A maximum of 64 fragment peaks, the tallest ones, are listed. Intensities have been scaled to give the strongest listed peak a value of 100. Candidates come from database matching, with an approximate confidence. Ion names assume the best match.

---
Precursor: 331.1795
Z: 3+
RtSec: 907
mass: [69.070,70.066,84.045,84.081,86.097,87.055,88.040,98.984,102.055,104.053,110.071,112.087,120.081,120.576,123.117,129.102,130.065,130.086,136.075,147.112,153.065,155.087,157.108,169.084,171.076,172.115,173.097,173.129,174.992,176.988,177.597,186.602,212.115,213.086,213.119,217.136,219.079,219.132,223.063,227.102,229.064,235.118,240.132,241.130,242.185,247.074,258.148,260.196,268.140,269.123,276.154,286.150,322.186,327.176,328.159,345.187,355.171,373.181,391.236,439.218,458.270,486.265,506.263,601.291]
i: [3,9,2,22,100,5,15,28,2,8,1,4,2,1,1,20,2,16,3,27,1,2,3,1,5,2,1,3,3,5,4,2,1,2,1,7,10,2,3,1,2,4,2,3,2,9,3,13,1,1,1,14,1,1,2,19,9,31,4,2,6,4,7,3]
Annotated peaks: 147.112 (y1), 260.196 (y2), 391.236 (y3), 506.263 (y4), 286.150 (b2), 373.181 (b3), 486.265 (b4), 601.291 (b5), 129.102 (y1-H2O), 130.086 (y1-NH3), 242.185 (y2-H2O), 268.140 (b2-H2O), 269.123 (b2-NH3), 355.171 (b3-H2O), 345.187 (a3), 458.270 (a4), 219.079 (DM-CO internal), 247.074 (DM internal), 84.045 (imm(E-H2O)), 84.081 (imm(K-NH3)), 86.097 (imm(L/I)), 88.040 (imm(D)), 102.055 (imm(E)), 104.053 (imm(M)), 112.087 (imm(R-NH3))
Peptide call: RESLDMIK (near certain, 99%)
Mods: none | Elemental formula: C41H74N12O14S | Calculated mass: 990.5168 Da | Bond coverage: 6 of 7 | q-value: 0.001 | Order not fixed by the main ion series: R1-E2

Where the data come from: Protease: trypsin. Note that fragmentation was by HCD.